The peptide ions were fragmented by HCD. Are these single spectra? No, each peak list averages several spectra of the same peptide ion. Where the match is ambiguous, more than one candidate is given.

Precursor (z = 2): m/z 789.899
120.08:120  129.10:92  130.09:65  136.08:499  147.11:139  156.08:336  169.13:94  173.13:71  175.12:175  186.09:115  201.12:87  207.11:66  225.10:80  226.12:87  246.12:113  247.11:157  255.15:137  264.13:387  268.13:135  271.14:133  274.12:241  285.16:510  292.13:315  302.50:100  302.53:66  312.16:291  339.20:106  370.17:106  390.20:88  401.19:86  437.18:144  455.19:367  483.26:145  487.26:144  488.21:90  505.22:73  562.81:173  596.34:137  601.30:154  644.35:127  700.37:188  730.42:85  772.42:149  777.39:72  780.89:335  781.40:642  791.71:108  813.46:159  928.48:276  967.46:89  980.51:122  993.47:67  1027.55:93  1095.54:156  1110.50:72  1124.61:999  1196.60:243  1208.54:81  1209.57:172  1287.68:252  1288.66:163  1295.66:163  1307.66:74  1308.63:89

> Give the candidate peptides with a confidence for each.
QYYPVDIVNGPGTR
Chance of being right: 99%

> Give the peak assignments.
y11 at 1124.61 | prec-NH3++ at 781.40 | imm Y at 136.08 | a2 at 264.13 | b3 at 455.19 | prec-H2O++ at 780.89 | b2 at 292.13 | PVD internal at 312.16 | y9 at 928.48 | y12 at 1287.68 | b2-H2O at 274.12 | y7 at 700.37 | y1 at 175.12 | y11++ at 562.81 | y8 at 813.46 | y6 at 601.30 | b3-H2O at 437.18 | y5 at 487.26 | VNG internal at 271.14 | y12++ at 644.35 | y10 at 1027.55

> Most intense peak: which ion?
The m/z 1124.61 peak is y11, meaning the last 11 residues (PVDIVNGPGTR), charge 1+.